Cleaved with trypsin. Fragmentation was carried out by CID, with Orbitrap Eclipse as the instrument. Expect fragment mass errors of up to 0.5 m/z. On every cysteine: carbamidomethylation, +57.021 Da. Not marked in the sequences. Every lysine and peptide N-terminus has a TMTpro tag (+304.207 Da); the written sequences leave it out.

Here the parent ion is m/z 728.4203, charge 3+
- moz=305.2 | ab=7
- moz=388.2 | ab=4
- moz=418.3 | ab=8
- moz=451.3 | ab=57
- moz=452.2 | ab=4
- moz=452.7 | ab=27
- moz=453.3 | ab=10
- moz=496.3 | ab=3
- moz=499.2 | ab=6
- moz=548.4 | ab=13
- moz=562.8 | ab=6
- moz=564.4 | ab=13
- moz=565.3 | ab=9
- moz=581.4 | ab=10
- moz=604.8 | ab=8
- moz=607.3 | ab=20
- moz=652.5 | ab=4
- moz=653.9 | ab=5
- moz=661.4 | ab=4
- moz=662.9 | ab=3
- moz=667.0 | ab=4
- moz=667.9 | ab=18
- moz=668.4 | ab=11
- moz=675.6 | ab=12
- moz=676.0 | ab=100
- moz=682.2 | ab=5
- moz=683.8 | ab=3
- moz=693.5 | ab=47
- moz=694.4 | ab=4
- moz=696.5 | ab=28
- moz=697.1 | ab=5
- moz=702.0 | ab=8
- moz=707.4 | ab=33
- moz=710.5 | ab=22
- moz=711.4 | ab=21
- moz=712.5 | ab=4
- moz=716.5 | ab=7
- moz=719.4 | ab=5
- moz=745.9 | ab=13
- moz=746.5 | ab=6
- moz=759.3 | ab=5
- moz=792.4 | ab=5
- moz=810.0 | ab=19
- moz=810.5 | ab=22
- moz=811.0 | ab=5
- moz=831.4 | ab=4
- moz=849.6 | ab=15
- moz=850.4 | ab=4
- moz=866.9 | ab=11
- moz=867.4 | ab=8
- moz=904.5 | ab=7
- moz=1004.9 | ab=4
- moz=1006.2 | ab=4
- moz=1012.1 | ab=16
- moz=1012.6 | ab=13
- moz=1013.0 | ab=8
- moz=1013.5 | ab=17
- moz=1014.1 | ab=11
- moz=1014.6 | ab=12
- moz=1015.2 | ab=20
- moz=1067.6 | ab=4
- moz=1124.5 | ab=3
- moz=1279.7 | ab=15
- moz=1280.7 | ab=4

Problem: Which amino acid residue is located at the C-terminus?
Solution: Lysine, i.e. K.

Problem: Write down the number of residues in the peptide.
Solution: The peptide has 14 residues.

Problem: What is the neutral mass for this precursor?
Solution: First m/z − 1.00728, then × 3: 2182.239 Da.

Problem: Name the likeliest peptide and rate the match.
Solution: RAAWDYGPLGVELK [secure, 99%]

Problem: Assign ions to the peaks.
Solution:
- 451.3: y_1
- 452.2: y_1 13C
- 452.7: b_5++
- 562.8: b_7++
- 564.4: y_2
- 667.9: b_9++
- 693.5: y_3
- 694.4: y_3 13C
- 696.5: b_10++
- 745.9: b_11++
- 810.5: b_12++
- 849.6: y_5
- 850.4: y_5 13C
- 866.9: b_13++
- 904.5: b_5
- 1067.6: b_6
- 1124.5: b_7
- 1279.7: y_9
- 1280.7: y_9 13C